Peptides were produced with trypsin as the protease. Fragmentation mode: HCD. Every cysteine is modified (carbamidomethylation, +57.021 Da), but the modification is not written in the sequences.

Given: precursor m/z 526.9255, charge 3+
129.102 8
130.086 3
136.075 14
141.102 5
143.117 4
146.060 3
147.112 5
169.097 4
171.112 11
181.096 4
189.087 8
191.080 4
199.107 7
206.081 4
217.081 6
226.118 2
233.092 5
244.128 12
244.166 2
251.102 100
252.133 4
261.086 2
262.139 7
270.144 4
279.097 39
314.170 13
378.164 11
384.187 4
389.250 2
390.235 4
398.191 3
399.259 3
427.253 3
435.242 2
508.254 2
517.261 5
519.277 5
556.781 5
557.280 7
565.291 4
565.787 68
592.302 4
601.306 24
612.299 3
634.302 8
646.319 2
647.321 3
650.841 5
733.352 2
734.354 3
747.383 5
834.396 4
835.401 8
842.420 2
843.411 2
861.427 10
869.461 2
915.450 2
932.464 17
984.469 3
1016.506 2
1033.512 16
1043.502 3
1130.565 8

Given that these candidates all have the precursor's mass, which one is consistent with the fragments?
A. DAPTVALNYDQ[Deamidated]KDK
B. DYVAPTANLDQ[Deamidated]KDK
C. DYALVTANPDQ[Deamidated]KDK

Answer: B

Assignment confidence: confident
Annotated peaks: [(147.112, "y1"), (262.139, "y2"), (390.235, "y3"), (519.277, "y4"), (634.302, "y5"), (747.383, "y6"), (861.427, "y7"), (932.464, "y8"), (1033.512, "y9"), (517.261, "y9++"), (1130.565, "y10"), (565.787, "y10++"), (601.306, "y11++"), (650.841, "y12++"), (279.097, "b2"), (378.164, "b3"), (129.102, "y1-H2O"), (130.086, "y1-NH3"), (244.128, "y2-H2O"), (843.411, "y7-H2O"), (508.254, "y9-H2O++"), (556.781, "y10-H2O++"), (557.280, "y10-NH3++"), (592.302, "y11-H2O++"), (261.086, "b2-H2O"), (251.102, "a2"), (141.102, "int(AP-CO)"), (143.117, "int(VA-CO)"), (169.097, "int(AP)"), (171.112, "int(VA)"), (181.096, "int(PT-H2O)"), (199.107, "int(PT)"), (252.133, "int(APT-H2O)"), (270.144, "int(APT)"), (384.187, "int(PTAN)"), (612.299, "int(PTANLD)"), (136.075, "immonium Y")]